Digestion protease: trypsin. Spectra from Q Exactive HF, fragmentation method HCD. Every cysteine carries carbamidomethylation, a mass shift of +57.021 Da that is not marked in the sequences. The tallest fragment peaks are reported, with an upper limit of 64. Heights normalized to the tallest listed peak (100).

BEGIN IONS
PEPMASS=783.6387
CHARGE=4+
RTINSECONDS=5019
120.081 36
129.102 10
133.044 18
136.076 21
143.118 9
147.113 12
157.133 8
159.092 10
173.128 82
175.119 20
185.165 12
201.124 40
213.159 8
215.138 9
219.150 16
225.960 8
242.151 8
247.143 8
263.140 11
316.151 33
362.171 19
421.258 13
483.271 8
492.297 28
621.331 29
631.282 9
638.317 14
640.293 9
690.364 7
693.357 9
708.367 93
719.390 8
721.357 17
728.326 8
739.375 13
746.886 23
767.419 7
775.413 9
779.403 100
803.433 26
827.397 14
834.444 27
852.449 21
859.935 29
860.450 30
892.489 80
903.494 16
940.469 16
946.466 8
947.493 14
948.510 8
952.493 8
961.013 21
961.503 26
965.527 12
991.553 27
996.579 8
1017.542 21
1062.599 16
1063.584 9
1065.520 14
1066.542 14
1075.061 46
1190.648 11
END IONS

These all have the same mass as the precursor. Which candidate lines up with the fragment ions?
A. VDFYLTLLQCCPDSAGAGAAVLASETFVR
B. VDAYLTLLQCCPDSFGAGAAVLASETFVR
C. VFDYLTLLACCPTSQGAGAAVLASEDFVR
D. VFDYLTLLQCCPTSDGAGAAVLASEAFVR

Choice D (VFDYLTLLQCCPTSDGAGAAVLASEAFVR). Totals of matched b and y ions: 8 for A, 3 for B, 8 for C and 17 for D.

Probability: 0.99
Explained peaks:
ion	m/z
Imm-F	120.08
Imm-C(cam)	133.04
Imm-Y	136.08
y1	175.12
internal VL-CO	185.17
internal VL	213.16
internal LT	215.14
a2	219.15
internal LQ	242.15
b2	247.14
b3	362.17
y3	421.26
y4	492.30
y5	621.33
b5	638.32
y6-H2O	690.36
y6	708.37
b6-H2O	721.36
b6	739.38
y7	779.40
b7-H2O	834.44
b7	852.45
y18++	859.94
y8	892.49
b8	965.53
y9	991.55
y10	1062.60
y12	1190.65